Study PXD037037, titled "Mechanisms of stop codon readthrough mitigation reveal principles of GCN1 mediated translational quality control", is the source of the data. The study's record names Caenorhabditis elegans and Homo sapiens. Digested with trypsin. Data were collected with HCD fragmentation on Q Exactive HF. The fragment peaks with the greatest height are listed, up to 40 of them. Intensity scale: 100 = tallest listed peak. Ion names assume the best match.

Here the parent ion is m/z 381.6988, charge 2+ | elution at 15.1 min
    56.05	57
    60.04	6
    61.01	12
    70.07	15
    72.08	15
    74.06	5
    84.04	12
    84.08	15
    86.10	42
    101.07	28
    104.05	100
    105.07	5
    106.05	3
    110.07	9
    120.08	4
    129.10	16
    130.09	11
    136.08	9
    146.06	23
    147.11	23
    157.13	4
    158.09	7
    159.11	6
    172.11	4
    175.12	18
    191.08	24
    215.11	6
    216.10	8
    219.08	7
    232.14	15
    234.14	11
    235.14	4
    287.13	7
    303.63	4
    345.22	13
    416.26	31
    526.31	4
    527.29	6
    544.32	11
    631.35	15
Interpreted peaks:
m/z 175.12: y1+
m/z 232.14: y2+
m/z 345.22: y3+
m/z 416.26: y4+
m/z 544.32: y5+
m/z 631.35: y6+
m/z 219.08: b2+
m/z 158.09: y1-NH3+
m/z 215.11: y2-NH3+
m/z 527.29: y5-NH3+
m/z 191.08: a2+
m/z 216.10: int(SQ)
m/z 287.13: int(SQA)
m/z 60.04: immonium S
m/z 84.04: immonium Q-NH3
m/z 86.10: immonium L/I
m/z 101.07: immonium Q
m/z 104.05: immonium M
Best candidate: MSQALGR (near certain)
PTMs: none | Chemical formula: C30H55N11O10S | Calculated monoisotopic mass: 761.3854 Da | Cleavages seen: 6 of 6 | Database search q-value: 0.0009 | Observed mass: 761.383 Da | Residues the ladder does not order: none